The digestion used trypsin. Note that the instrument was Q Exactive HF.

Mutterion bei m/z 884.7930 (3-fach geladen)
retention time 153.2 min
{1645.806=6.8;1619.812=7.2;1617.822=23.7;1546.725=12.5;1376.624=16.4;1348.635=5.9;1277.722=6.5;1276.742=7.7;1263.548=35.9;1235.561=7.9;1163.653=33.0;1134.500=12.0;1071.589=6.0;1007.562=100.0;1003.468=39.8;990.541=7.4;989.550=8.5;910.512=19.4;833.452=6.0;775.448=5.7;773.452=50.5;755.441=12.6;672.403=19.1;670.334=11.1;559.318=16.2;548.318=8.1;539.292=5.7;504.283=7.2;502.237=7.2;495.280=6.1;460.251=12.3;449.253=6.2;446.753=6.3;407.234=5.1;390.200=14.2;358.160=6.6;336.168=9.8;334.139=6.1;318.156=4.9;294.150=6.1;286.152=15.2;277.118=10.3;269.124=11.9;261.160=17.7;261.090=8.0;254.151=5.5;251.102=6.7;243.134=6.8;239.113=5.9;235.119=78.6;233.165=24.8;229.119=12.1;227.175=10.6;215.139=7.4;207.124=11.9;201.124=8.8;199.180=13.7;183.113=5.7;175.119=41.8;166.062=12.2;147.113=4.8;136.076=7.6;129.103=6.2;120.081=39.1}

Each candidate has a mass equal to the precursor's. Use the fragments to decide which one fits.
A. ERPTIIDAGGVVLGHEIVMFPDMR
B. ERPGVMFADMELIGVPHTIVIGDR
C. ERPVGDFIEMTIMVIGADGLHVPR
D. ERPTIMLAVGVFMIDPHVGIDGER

Candidate B. Match counts for b and y ions: 2 for A, 20 for B, 3 for C and 2 for D.

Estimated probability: 99%
What each peak is: y1 +R = 175.119; y4 +IGD = 460.251; y5 +V = 559.318; y6 +I = 672.403; y7 +T = 773.452; y8 +H = 910.512; y9 +P = 1007.562; y9^2 = 504.283; y11 +GV = 1163.653; y12 +I = 1276.742; b2 +ER = 286.152; b5 +PGV = 539.292; b6 +M = 670.334; b9 +FAD = 1003.468; b9^2 = 502.237; b10 +M = 1134.500; b11 +E = 1263.548; b12 +L = 1376.624; b14 +IG = 1546.725; b15 +V = 1645.806; y7-18 = 755.441; y8-18^2 = 446.753; y9-18 = 989.550; y9-17 = 990.541; y9-18^2 = 495.280; b2-17 = 269.124; a11 = 1235.561; a12 = 1348.635; a15 = 1617.822; int LI-28 = 199.180; int PH-28 = 207.124; int TI = 215.139; int LI = 227.175; int PH = 235.119; int HT = 239.113; int EL = 243.134; int PGV = 254.151; int ME = 261.090; int PHT-18 = 318.156; int FAD = 334.139; int PHT = 336.168; int PHTI = 449.253; int PHTIV = 548.318; imm F = 120.081